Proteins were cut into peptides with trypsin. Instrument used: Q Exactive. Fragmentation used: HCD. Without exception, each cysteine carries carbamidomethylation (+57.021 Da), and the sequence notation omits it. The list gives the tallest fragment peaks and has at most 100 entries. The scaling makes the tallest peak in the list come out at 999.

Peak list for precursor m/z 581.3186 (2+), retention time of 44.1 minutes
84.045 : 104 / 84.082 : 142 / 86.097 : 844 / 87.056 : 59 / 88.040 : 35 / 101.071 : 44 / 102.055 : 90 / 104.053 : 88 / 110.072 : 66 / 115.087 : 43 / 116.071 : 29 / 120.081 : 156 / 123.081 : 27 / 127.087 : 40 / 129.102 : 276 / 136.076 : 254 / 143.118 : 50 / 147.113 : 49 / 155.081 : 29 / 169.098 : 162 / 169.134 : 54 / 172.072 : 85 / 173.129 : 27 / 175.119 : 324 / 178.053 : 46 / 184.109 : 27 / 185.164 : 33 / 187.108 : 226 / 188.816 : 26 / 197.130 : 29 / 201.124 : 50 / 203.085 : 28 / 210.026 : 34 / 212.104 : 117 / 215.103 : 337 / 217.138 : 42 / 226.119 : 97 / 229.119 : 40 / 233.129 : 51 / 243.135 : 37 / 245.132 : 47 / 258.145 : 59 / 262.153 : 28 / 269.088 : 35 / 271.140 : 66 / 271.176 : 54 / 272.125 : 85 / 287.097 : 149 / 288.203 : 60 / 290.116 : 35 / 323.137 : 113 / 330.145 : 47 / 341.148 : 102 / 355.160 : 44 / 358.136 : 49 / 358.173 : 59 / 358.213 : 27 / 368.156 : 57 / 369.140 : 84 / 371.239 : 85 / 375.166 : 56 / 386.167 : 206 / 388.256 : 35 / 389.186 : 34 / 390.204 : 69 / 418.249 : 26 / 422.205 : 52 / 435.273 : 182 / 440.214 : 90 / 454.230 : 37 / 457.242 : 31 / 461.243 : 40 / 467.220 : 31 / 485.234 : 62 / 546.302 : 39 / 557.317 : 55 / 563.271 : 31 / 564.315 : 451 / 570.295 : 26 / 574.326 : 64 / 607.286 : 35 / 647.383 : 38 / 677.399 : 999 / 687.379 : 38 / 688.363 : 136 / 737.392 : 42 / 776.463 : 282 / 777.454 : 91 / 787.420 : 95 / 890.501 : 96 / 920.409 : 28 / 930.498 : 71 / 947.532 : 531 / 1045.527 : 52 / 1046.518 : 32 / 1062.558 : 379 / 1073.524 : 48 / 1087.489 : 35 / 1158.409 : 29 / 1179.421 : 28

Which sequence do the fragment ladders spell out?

Precursor m/z 581.3186 at 2+ works out to 1160.623 Da neutral mass.

Stepping through the y ions from the C-terminus, beginning from water plus a proton (19.018):
y1 175.119: +156.101 = R
y2 288.203: +113.084 = L/I
y3 435.273: +147.070 = F
y4 564.315: +129.042 = E
y5 677.399: +113.084 = L/I
y6 776.463: +99.064 = V
y8 947.532: +171.069 = a gap (could be G + N, in either order)
y9 1062.558: +115.026 = D
End of the y ladder to MH+: 99.07 = V

The b series is read from the N-terminus and starts from a proton (1.007):
b2 215.103: +214.096 = a gap (could be D + V, in either order)
b3 272.125: +57.022 = G
b4 386.167: +114.042 = N
b5 485.234: +99.067 = V

VDGNVIEFLR is the matched peptide, and its calculated mass is 1160.619 Da. Note that the steps do not separate L from I.

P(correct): 0.99
Marked peaks: 84.05 is imm. E-H2O, 86.10 is imm. L/I, 87.06 is imm. N, 88.04 is imm. D, 102.06 is imm. E, 120.08 is imm. F, 172.07 is GN internal, 175.12 is y1, 187.11 is a2, 215.10 is b2, 243.14 is IE internal, 271.14 is GNV internal, 271.18 is y2-NH3, 272.13 is b3, 287.10 is DGN internal, 288.20 is y2, 358.17 is a4, 368.16 is b4-H2O, 369.14 is b4-NH3, 386.17 is b4, 390.20 is IEF internal, 418.25 is y3-NH3, 435.27 is y3, 457.24 is a5, 467.22 is b5-H2O, 485.23 is b5, 546.30 is y4-H2O, 564.32 is y4, 677.40 is y5, 776.46 is y6, 930.50 is y8-NH3, 947.53 is y8, 1045.53 is y9-NH3, 1062.56 is y9